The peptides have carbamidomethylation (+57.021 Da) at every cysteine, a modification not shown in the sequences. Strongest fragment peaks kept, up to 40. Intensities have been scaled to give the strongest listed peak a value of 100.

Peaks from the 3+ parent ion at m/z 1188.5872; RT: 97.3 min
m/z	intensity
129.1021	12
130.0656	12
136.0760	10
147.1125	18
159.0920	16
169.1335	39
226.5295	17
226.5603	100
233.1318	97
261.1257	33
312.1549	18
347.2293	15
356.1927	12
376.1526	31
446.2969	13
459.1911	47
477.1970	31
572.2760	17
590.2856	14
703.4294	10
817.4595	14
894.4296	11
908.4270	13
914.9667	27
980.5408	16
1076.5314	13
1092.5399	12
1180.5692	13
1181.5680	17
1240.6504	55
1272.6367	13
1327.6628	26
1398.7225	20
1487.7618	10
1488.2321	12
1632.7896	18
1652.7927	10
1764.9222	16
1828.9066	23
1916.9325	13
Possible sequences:
1. M[+15.9949]IDTLFNGLAIEQWSPVSM[+15.9949]ASPYYNEKVTVK	99%
Modifications: oxidation on M1 and oxidation on M19; Monoisotopic mass: 3562.7364 Da; Mass error: +0.9 ppm; Share of listed intensity explained: 65%; Bonds covered: 15 of 30; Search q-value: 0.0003; Protein match: ABC-type dipeptide transport system, periplasmic component (Ferpe_1837, H9UEE5); Location: 339-369; Protein's organism: Fervidobacterium pennivorans; Precursor neutral mass: 3562.740 Da
Peaks accounted for:
233.1318: a2
1240.6504: y10
459.1911: b4-H2O
261.1257: b2
477.1970: b4
376.1526: b3
914.9667: y16(2+)
1828.9066: y16
1398.7225: y12
312.1549: b3-CH4SO
1632.7896: y14
147.1125: y1
572.2760: b5-H2O
159.0920: imm W
1764.9222: y16-CH4SO
980.5408: y8
347.2293: y3
590.2856: b5
908.4270: b8
446.2969: y4
356.1927: int. NGLA
129.1021: y1-H2O
1092.5399: b10
136.0760: imm Y
703.4294: y6

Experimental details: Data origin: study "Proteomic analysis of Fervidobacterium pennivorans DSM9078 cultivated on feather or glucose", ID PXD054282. This one is from Fervidobacterium pennivorans DSM 9078. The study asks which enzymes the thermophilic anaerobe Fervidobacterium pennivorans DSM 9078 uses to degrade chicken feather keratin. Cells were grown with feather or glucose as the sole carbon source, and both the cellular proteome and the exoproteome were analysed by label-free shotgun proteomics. Recorded for this sample: strain: DSM 9078; genome: CP003260. Proteolysis: trypsin. Tandem mass spectra were obtained on Orbitrap Exploris 480.